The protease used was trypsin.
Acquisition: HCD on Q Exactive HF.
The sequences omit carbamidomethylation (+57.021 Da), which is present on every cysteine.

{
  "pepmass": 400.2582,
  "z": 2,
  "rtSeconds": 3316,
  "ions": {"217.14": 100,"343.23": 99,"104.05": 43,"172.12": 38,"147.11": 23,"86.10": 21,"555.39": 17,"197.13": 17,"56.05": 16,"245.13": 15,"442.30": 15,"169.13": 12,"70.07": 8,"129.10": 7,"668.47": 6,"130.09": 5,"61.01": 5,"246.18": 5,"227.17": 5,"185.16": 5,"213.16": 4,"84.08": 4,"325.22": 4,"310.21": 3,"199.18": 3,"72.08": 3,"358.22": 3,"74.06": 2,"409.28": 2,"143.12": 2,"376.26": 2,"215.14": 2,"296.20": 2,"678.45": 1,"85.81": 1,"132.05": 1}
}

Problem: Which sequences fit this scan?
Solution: MIIVPVK [secure, 99%]

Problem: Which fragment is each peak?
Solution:
  147.11 y(1)
  246.18 y(2)
  343.23 y(3)
  442.30 y(4)
  555.39 y(5)
  668.47 y(6)
  245.13 b(2)
  358.22 b(3)
  129.10 y(1)-H2O
  130.09 y(1)-NH3
  325.22 y(3)-H2O
  217.14 a(2)
  169.13 int. VP-CO
  185.16 int. IV-CO
  197.13 int. VP
  199.18 int. II-CO
  213.16 int. IV
  227.17 int. II
  296.20 int. VPV
  310.21 int. IVP
  409.28 int. IVPV
  70.07 imm(P)
  72.08 imm(V)
  84.08 imm(K-NH3)
  86.10 imm(L/I)
  104.05 imm(M)

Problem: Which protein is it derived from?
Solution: Small ribosomal subunit protein bS21 (rpsU, D8DU28), residues 1 to 7.

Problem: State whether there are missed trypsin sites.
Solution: Missed cleavages: none.

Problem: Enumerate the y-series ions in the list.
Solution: y1, y2, y3, y4, y5 and y6.